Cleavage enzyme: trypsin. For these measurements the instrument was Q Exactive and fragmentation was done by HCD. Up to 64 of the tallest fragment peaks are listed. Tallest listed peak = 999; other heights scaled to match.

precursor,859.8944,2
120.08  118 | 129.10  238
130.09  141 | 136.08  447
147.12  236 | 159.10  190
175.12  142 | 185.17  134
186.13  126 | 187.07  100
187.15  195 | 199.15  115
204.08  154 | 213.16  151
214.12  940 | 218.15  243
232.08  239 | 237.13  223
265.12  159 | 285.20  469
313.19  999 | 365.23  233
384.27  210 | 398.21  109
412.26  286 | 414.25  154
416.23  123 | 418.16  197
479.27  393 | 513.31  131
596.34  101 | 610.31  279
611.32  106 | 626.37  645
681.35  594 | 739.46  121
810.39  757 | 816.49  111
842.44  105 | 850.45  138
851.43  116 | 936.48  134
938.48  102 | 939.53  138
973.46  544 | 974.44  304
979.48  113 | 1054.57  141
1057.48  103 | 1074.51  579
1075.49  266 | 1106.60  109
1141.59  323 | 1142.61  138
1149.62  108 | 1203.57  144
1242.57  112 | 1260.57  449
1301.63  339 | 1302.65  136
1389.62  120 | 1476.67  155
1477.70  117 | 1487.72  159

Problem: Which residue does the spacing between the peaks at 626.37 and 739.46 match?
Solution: Subtraction gives 113.09, which matches the residue mass of leucine or isoleucine (L/I) (113.08).

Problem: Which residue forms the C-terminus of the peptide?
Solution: Arginine, i.e. R.

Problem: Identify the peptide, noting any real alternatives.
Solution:
  C[+57.0215]AWC[+57.0215]SDEALPLGSPR: 0.99

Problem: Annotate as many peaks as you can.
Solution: y6 (626.37), y12 (1301.63), y11 (1141.59), b2 (232.08), b3 (418.16), W immonium (159.10), y13 (1487.72), a2 (204.08), y1 (175.12), y10 (1054.57), y9 (939.53), y4 (416.23), y7 (739.46), y4-H2O (398.21)